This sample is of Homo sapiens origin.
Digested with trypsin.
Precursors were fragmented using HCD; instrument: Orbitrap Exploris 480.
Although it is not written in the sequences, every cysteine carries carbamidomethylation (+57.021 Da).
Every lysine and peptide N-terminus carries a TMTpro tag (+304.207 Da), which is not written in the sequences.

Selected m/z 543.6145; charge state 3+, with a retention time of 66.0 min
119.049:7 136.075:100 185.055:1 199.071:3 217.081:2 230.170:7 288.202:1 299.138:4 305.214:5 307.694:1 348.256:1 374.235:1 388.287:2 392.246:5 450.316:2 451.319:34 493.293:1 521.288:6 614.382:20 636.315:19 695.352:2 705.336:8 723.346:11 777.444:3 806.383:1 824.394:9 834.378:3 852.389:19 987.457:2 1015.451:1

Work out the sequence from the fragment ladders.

The neutral mass is 1627.822 Da for the 3+ precursor at m/z 543.6145.

From the C-terminus, the y series, with water plus one proton (19.018) as its origin:
y1 451.319: +432.301 = K(+304.21)
y2 614.382: +163.063 = Y
y3 777.444: +163.062 = Y
The gap from the last y ion to the whole peptide (MH+) is 851.38, which corresponds to an unread stretch

b-ion ladder, read starting at the N-terminus, from a single proton (1.007):
b1 392.246: +391.239 = S with the terminal +304.21
b2 521.288: +129.042 = E
b3 636.315: +115.027 = D
b4 723.346: +87.031 = S
b5 852.389: +129.043 = E
b6 1015.451: +163.062 = Y
Remainder from the last b ion to MH+ minus water: 595.37 = a gap that fits K(+304.21) + Y (order open)

Peptide: SEDSEYYK | calculated mass: 1627.823 Da.

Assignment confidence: near certain
Annotation: 451.32 = y1 +K, 614.38 = y2 +Y, 307.69 = y2++, 777.44 = y3 +Y, 392.25 = b1 +S, 521.29 = b2 +E, 636.32 = b3 +D, 723.35 = b4 +S, 852.39 = b5 +E, 1015.45 = b6 +Y, 705.34 = b4-H2O, 834.38 = b5-H2O, 493.29 = a2, 695.35 = a4, 824.39 = a5, 987.46 = a6, 199.07 = SE-H2O internal, 217.08 = SE internal, 136.08 = Imm-Y, 305.21 = cleaved tag